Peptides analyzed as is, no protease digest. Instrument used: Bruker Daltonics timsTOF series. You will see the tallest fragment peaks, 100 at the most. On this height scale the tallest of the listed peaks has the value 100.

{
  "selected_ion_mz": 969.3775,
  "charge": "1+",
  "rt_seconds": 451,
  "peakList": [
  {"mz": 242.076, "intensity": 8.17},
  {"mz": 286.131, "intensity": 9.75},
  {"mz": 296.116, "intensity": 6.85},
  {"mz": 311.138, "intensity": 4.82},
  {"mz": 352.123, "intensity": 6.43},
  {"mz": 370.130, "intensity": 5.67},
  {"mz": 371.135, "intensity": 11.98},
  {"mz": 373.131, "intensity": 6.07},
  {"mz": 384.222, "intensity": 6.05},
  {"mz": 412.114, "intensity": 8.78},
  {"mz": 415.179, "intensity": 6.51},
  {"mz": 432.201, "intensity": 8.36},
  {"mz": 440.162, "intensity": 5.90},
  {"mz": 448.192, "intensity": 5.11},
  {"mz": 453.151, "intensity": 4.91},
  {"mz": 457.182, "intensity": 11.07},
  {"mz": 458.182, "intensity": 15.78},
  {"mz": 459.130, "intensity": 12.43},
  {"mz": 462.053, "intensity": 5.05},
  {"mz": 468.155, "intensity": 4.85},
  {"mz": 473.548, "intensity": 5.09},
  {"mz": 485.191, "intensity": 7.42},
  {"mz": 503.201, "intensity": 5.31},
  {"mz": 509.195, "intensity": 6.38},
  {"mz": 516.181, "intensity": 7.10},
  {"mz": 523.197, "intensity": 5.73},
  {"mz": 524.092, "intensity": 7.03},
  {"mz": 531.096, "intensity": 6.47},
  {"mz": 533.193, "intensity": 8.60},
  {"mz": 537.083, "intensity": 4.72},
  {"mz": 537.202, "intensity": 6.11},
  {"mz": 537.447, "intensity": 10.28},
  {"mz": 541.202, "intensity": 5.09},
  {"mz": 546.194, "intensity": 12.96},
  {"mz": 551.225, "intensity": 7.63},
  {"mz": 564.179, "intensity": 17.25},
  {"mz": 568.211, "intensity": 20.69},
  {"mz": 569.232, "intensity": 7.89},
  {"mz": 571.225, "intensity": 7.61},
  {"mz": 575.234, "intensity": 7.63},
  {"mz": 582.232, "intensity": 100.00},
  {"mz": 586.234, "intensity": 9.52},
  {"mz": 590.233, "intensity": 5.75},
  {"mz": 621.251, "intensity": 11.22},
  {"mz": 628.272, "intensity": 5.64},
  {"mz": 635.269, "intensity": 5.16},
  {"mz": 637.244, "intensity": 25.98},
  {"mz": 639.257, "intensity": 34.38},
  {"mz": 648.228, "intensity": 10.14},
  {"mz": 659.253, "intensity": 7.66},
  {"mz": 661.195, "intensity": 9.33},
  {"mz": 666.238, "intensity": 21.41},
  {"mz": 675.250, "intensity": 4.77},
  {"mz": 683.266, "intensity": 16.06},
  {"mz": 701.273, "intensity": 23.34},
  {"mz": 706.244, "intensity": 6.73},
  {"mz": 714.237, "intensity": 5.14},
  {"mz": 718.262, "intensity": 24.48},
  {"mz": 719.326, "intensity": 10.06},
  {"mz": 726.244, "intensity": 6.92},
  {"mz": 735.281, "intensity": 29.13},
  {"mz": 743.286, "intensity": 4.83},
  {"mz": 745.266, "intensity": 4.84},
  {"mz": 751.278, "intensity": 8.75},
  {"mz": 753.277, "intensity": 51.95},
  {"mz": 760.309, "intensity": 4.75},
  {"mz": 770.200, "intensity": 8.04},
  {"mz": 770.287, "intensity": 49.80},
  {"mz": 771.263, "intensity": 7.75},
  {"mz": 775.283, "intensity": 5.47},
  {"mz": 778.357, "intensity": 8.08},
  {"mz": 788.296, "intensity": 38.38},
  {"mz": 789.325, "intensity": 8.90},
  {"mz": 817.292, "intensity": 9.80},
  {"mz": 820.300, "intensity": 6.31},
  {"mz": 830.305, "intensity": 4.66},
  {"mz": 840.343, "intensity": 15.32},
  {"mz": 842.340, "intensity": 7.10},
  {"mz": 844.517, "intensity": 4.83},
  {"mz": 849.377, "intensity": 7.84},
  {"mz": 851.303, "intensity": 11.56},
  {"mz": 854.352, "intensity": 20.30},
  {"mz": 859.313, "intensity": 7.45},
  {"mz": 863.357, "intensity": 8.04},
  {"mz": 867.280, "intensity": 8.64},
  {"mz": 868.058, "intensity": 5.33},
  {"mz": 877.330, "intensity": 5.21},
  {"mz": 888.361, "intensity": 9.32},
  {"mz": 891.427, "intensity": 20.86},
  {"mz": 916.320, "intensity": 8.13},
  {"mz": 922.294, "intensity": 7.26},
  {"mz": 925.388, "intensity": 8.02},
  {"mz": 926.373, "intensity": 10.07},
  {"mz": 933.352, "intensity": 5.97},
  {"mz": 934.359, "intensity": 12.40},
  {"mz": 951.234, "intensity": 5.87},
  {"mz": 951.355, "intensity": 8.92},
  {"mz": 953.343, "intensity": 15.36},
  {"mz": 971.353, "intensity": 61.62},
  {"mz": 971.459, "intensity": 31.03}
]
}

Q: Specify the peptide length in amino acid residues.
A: Residue count: 9.

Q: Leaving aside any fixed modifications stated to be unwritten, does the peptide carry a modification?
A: None to report.

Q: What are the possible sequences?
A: ESNGPTDSY - 0.99

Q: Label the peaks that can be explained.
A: b4-H2O (370.13); b5-NH3 (468.16); b5 (485.19); b6-H2O (568.21); b6-NH3 (569.23); y5 (582.23); b6 (586.23); y6-H2O (621.25); y6 (639.26); b7-H2O (683.27); b7 (701.27); y7-H2O (735.28); y7 (753.28); a8 (760.31); b8-H2O (770.29); b8-NH3 (771.26); b8 (788.30); y8 (840.34); parent-H2O (951.36)

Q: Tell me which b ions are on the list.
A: b5, b6, b7 and b8.